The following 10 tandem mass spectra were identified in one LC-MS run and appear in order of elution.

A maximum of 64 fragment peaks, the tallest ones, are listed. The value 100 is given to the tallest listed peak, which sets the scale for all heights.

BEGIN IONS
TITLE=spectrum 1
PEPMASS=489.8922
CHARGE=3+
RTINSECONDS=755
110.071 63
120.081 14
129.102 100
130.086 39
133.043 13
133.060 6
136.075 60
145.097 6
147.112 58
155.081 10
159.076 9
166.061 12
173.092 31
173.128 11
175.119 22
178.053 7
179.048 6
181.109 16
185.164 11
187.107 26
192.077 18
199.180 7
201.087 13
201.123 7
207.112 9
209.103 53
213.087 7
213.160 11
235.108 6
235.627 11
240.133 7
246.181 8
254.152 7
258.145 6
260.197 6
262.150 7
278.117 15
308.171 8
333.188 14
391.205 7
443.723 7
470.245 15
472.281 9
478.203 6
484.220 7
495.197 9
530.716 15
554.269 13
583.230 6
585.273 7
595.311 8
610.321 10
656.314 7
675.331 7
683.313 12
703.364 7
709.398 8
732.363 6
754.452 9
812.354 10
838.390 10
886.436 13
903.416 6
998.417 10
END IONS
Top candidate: RYAYEEADHASR
How sure: near certain
Also possible: none in contention
Error: +0.6 ppm | Backbone bonds with an ion: 9 of 11 | Neutral mass: 1466.655 Da
Annotation: immonium H = 110.07; immonium Y = 136.08; y1 = 175.12; y9-NH3(2+) = 530.72; y4 = 470.25; y3 = 333.19; b4 = 554.27; b5 = 683.31; y4(2+) = 235.63; b6 = 812.35; b8 = 998.42; y5 = 585.27; y6 = 656.31; b3 = 391.21; y2 = 262.15

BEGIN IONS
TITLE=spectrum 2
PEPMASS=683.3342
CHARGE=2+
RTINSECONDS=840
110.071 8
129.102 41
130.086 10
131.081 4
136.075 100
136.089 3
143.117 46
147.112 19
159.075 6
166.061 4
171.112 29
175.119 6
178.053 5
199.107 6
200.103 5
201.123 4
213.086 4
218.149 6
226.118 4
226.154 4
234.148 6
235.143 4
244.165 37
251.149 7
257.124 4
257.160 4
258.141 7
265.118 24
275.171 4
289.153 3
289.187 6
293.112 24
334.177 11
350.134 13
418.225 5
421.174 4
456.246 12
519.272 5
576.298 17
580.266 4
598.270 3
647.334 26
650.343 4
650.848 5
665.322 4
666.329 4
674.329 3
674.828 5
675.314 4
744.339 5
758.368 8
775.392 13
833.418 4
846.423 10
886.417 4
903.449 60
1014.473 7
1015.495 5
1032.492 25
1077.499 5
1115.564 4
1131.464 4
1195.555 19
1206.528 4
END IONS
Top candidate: AVYEGAQAGTEAAK
How sure: near certain
Also possible: none in contention
Error: -2.5 ppm | Backbone bonds with an ion: 12 of 13 | Neutral mass: 1364.654 Da
Annotation: immonium Y = 136.08; y10 = 903.45; a2 = 143.12; y1-H2O = 129.10; b2 = 171.11; y7 = 647.33; y11 = 1032.49; internal YE = 293.11; internal YE-CO = 265.12; y12 = 1195.56; y1 = 147.11; y6 = 576.30; y8 = 775.39; internal YEG = 350.13; b3 = 334.18; y9 = 846.42; y1-NH3 = 130.09; y8-NH3 = 758.37; y11-H2O = 1014.47; internal GT = 159.08; y2 = 218.15; y3 = 289.19; y5 = 519.27; y4 = 418.23; internal AQ = 200.10; parent-NH3(2+) = 674.83; internal GAQ = 257.12; y10-NH3 = 886.42; internal YEGA = 421.17; internal GT-CO = 131.08; y2-NH3 = 201.12; parent-H2O(2+) = 674.33

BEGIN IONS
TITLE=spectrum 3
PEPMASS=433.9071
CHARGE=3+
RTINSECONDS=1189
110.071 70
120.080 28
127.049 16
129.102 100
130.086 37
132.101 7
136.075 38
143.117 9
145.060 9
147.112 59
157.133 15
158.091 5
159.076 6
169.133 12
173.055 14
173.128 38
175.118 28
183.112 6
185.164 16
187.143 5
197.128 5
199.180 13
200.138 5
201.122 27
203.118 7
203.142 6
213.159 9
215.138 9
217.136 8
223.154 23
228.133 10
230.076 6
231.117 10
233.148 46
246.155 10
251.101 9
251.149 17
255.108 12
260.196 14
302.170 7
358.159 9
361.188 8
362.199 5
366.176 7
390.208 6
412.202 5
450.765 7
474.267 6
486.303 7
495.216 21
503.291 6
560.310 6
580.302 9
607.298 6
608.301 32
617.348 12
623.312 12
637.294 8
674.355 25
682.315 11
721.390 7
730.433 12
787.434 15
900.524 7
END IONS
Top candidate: GDGAVLINAEGKR
How sure: very likely
Also possible: none in contention
Error: +4.0 ppm | Backbone bonds with an ion: 7 of 12 | Neutral mass: 1298.699 Da
Annotation: y1 = 175.12; y6 = 674.36; y7 = 787.43; b2 = 173.06; a2 = 145.06; y8 = 900.52; y8(2+) = 450.77; b3 = 230.08; y5 = 560.31; y1-NH3 = 158.09

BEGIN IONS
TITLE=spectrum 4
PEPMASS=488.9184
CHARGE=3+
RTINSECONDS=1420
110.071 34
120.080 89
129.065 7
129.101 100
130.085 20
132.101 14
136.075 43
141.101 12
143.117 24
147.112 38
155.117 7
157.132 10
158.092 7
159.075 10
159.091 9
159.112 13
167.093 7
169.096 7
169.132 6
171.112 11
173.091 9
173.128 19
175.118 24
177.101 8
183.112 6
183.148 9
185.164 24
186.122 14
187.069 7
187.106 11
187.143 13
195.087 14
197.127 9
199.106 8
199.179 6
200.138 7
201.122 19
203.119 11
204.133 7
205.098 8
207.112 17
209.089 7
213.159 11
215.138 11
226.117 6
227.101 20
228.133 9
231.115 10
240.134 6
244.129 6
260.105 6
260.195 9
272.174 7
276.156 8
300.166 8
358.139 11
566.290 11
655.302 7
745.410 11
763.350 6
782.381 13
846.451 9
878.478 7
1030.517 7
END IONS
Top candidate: VSFTADQIRDNAK
How sure: very likely
Also possible: none in contention
Error: -2.4 ppm | Backbone bonds with an ion: 4 of 12 | Neutral mass: 1463.733 Da
Annotation: y1-H2O = 129.10; immonium F = 120.08; y1 = 147.11; y1-NH3 = 130.09; y2-NH3 = 201.12; a2 = 159.11; b2 = 187.11; y10(2+) = 566.29; y2-H2O = 200.14; y9 = 1030.52; b2-H2O = 169.10

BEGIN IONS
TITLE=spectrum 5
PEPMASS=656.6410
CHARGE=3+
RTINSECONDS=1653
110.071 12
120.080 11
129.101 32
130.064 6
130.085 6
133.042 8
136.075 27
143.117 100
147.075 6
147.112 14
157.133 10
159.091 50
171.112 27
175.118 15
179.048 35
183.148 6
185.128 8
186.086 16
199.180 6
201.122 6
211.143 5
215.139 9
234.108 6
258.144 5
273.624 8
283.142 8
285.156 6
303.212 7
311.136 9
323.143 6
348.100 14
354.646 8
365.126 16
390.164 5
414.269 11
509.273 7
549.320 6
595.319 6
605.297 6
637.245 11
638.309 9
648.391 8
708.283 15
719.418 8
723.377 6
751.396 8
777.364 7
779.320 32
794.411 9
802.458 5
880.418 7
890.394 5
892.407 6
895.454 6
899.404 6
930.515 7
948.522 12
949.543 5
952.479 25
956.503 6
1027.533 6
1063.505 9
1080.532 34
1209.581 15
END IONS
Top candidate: GIEDGTWEQGTAQYEKR
How sure: near certain
Also possible: none in contention
Error: -0.5 ppm | Backbone bonds with an ion: 11 of 16 | Neutral mass: 1966.901 Da
Annotation: a2 = 143.12; immonium W = 159.09; y9 = 1080.53; b2 = 171.11; immonium Y = 136.08; y8 = 952.48; internal QG = 186.09; y10 = 1209.58; y1 = 175.12; y9-NH3 = 1063.51; y6 = 794.41; y2 = 303.21; y13(2+) = 777.36; y4 = 595.32; y15(2+) = 899.40; y5 = 723.38; y10(2+) = 605.30; y7 = 895.45; y15-H2O(2+) = 890.39; internal EK = 258.14

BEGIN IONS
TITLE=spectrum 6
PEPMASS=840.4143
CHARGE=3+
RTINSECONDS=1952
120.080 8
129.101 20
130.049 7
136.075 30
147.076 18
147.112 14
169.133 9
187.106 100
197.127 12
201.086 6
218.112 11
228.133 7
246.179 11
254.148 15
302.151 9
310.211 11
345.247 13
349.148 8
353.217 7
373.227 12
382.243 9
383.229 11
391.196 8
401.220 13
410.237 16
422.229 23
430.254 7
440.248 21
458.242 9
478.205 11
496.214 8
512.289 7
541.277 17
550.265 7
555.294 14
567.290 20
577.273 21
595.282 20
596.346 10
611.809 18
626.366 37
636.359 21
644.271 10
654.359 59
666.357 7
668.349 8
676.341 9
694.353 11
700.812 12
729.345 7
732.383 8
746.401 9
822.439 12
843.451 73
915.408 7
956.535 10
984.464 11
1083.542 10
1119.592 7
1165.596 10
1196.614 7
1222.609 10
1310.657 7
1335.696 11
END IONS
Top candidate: QREESVGEEENLYIPPSSSLAGK
How sure: very likely
Also possible: none in contention
Error: +0.9 ppm | Backbone bonds with an ion: 8 of 22 | Neutral mass: 2518.221 Da
Annotation: y2-NH3 = 187.11; y9 = 843.45; immonium Y = 136.08; y9(2+) = 422.23; y1-H2O = 129.10; y1 = 147.11; b12(2+) = 700.81; y10 = 956.54; b11(2+) = 644.27; y8 = 746.40; internal NLY = 391.20; y11 = 1119.59; b8 = 915.41; b6 = 729.35

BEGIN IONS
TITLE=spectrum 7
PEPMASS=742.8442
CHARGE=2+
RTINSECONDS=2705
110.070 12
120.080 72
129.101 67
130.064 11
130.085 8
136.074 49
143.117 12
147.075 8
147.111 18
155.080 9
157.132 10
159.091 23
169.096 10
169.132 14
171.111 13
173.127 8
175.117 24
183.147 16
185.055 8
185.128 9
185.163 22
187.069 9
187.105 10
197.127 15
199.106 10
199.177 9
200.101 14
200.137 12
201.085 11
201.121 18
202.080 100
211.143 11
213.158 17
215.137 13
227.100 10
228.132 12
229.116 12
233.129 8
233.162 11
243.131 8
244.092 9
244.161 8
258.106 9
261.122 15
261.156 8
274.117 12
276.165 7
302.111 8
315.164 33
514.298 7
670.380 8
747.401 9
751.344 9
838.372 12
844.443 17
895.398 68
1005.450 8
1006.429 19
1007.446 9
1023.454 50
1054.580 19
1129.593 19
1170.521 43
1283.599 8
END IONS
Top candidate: SNLFQGSWNFER
How sure: very likely
Also possible: none in contention
Error: -7.1 ppm | Backbone bonds with an ion: 7 of 11 | Neutral mass: 1483.674 Da
Annotation: b2 = 202.08; immonium F = 120.08; y7 = 895.40; y8 = 1023.45; y9 = 1170.52; b3 = 315.16; y1 = 175.12; immonium W = 159.09; y8-NH3 = 1006.43; internal NL = 228.13; y6 = 838.37; internal NL-CO = 200.14; internal SW = 274.12; internal LF-CO = 233.16; y5 = 751.34; y10 = 1283.60; b2-NH3 = 185.06; internal LF = 261.16; y8-H2O = 1005.45

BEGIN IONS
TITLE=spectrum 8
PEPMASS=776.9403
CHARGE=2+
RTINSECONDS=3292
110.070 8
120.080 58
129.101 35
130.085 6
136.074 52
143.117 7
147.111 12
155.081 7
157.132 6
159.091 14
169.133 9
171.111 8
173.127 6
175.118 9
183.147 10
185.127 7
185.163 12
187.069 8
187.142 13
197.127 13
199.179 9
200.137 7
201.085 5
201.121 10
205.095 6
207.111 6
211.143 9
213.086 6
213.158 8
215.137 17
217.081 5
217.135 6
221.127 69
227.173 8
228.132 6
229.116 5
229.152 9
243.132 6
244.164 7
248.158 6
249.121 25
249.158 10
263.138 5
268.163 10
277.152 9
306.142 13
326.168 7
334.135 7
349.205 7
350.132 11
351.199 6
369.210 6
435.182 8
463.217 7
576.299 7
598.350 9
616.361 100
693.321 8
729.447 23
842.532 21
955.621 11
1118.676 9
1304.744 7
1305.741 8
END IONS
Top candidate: TFGEYLLIPGLTTK
How sure: very likely
Also possible: none in contention
Error: +7.2 ppm | Backbone bonds with an ion: 10 of 13 | Neutral mass: 1551.866 Da
Annotation: y6 = 616.36; a2 = 221.13; immonium F = 120.08; immonium Y = 136.07; y1-H2O = 129.10; b2 = 249.12; y7 = 729.45; y8 = 842.53; internal LT = 215.14; internal LT-CO = 187.14; internal LT-H2O = 197.13; b3 = 306.14; y1 = 147.11; y9 = 955.62; internal GEY = 350.13; internal IP-CO = 183.15; internal IPG = 268.16; internal YL-CO = 249.16; y6-H2O = 598.35; internal YL = 277.15; y10 = 1118.68; internal LL-CO = 199.18; internal IP = 211.14; b6-H2O = 693.32; y12+i = 1305.74; b4 = 435.18; internal GL = 171.11; internal GE = 187.07; internal LL = 227.17; y3 = 349.21; y12 = 1304.74; internal FGE = 334.14; internal PG = 155.08; internal GL-CO = 143.12; internal GEYL = 463.22; y1-NH3 = 130.09; internal PGLT = 369.21; y2 = 248.16; internal FG = 205.10

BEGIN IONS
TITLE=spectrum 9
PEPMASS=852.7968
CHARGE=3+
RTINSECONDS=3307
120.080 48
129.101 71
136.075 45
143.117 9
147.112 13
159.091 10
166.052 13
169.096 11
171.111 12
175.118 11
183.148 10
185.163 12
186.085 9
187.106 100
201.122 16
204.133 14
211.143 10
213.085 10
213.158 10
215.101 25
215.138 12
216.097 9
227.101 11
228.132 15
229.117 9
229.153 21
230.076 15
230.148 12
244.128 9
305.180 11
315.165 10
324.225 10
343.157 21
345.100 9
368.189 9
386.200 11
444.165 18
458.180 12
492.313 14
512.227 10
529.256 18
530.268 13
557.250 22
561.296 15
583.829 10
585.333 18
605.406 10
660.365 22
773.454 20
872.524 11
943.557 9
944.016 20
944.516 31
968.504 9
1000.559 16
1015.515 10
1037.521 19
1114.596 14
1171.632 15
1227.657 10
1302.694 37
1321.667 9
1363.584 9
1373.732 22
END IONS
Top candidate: DVDGGLIGGASLKAPDFAVIVNAATKG
How sure: near certain
Also possible: none in contention
Error: +3.5 ppm | Backbone bonds with an ion: 13 of 26 | Neutral mass: 2555.369 Da
Annotation: a2 = 187.11; immonium F = 120.08; y13 = 1302.69; y20(2+)+i = 944.52; b2 = 215.10; y14 = 1373.73; y7 = 660.37; b6 = 557.25; internal DGGL = 343.16; y8 = 773.45; y20(2+) = 944.02; b12-H2O = 1037.52; a6 = 529.26; b5 = 444.17; internal SL = 201.12; y21(2+) = 1000.56; internal DGG = 230.08; y25(2+) = 1171.63; internal GGL = 228.13; y6 = 561.30; y2 = 204.13; internal TK = 230.15; internal GL = 171.11; internal VI-CO = 185.16; y9 = 872.52; y3 = 305.18; internal AP = 169.10; internal VI = 213.16; internal PD = 213.09; internal AAT = 244.13; y10 = 943.56; internal GL-CO = 143.12; internal NA = 186.09; internal GAS = 216.10

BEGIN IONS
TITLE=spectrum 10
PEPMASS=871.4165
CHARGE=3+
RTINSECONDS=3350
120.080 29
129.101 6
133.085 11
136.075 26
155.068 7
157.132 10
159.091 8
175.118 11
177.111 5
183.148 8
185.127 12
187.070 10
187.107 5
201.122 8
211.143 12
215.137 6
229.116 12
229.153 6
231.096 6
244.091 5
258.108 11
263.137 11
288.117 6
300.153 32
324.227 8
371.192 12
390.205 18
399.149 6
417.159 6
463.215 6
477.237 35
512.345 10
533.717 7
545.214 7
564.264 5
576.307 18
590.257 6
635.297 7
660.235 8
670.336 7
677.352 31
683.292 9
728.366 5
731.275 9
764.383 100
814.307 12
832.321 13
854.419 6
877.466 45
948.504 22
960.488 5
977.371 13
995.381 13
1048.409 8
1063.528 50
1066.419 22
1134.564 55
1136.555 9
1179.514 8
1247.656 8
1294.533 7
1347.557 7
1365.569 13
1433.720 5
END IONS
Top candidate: ADTEQDATYAIDAIADAISTVSSQR
How sure: near certain
Also possible: none in contention
Error: +1.0 ppm | Backbone bonds with an ion: 22 of 24 | Neutral mass: 2611.228 Da
Annotation: y7 = 764.38; y11 = 1134.56; y10 = 1063.53; y8 = 877.47; y4 = 477.24; internal AID = 300.15; y6 = 677.35; immonium Y = 136.08; b10 = 1066.42; y9 = 948.50; y3 = 390.21; y5 = 576.31; b13 = 1365.57; b9 = 995.38; b9-H2O = 977.37; b8 = 832.32; b8-H2O = 814.31; internal AI = 185.13; internal ID = 229.12; internal AIDA = 371.19; y1 = 175.12; internal EQ = 258.11; b2 = 187.07; internal AI-CO = 157.13; b7 = 731.28; b10-H2O = 1048.41; y12 = 1247.66; internal IS = 201.12; b11 = 1179.51; b6 = 660.24; b5 = 545.21; b12 = 1294.53; b13-H2O = 1347.56; b4-H2O = 399.15; b4 = 417.16; b3 = 288.12; internal TE = 231.10; internal YAID = 463.22; internal VS = 187.11; y14 = 1433.72; internal QD = 244.09

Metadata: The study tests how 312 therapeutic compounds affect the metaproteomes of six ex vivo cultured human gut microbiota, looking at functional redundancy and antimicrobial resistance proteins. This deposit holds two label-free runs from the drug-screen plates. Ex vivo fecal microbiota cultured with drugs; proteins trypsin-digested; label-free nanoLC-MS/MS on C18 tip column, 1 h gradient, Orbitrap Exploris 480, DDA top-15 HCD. The sample: organism: human gut metagenome; material: feces (ex vivo cultured gut microbiota). Proteolytic enzyme: trypsin. Peptides were fragmented with HCD and the spectra were recorded on Orbitrap Exploris 480.